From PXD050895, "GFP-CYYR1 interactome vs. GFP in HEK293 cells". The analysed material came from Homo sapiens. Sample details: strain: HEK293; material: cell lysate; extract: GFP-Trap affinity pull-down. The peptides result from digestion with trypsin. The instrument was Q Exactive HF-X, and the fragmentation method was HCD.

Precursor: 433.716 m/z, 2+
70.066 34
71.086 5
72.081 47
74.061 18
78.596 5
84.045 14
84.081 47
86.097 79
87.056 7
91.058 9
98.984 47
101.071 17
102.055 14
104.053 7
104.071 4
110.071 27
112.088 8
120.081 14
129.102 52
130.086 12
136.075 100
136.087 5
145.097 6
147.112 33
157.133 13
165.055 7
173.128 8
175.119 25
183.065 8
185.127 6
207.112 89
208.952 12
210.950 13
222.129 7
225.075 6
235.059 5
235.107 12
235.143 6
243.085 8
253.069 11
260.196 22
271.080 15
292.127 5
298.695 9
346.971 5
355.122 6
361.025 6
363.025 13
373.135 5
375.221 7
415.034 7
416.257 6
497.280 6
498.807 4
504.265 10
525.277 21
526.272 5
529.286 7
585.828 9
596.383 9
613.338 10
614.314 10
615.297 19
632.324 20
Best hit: AYQEDLK
Estimated confidence: 99%
Modifications: none
Share of listed intensity explained: 53%
Backbone bonds with an ion: 5 of 6
From protein: WW domain-binding protein 4 (WBP4, O75554)
Species: Homo sapiens
Precursor neutral mass: 865.417 Da
Order not shown by the fragments: A1-Y2
Peak annotations:
* 84.045 = Imm-E-H2O
* 84.081 = Imm-K-NH3
* 86.097 = Imm-L/I
* 101.071 = Imm-Q
* 102.055 = Imm-E
* 129.102 = y1-H2O
* 130.086 = y1-NH3
* 136.075 = Imm-Y
* 147.112 = y1
* 207.112 = a2
* 235.107 = b2
* 260.196 = y2
* 355.122 = int QED-H2O
* 373.135 = int QED
* 375.221 = y3
* 504.265 = y4
* 614.314 = y5-H2O
* 615.297 = y5-NH3
* 632.324 = y5